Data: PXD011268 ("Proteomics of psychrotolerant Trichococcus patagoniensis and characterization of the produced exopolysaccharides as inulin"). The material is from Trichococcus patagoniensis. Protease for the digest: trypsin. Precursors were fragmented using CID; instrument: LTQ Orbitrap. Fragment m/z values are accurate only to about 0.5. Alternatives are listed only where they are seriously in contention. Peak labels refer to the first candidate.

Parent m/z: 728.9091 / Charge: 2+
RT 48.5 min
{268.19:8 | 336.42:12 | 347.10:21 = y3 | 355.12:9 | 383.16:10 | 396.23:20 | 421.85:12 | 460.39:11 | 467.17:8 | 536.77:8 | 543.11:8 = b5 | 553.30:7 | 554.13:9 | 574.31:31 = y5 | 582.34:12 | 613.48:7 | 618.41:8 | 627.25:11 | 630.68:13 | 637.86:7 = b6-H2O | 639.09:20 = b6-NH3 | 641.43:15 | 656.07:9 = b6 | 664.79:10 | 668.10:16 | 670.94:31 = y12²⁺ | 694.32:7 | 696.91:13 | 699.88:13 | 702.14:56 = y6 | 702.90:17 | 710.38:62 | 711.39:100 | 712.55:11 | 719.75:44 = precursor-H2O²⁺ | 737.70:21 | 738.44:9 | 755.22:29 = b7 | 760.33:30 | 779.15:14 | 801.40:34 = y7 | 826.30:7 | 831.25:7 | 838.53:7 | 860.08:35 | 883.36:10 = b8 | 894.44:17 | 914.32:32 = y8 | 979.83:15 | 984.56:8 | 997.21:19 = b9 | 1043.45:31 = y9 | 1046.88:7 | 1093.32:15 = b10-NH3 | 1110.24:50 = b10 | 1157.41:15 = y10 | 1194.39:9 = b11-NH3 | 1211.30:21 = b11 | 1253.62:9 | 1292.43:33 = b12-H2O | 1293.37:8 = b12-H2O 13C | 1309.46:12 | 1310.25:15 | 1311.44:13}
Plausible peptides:
1. DALNELVQNLTVK, 0.99
Modifications: none | Chemical formula: C63H109N17O22 | Monoisotopic mass: 1455.7933 Da | Mass error: +7.1 ppm | Bond coverage: 10 of 12 | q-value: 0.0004 | Source protein: Chaperone protein DnaK (dnaK, A0A2T5ILN3) | Location: 560-572 | Taxon: Trichococcus patagoniensis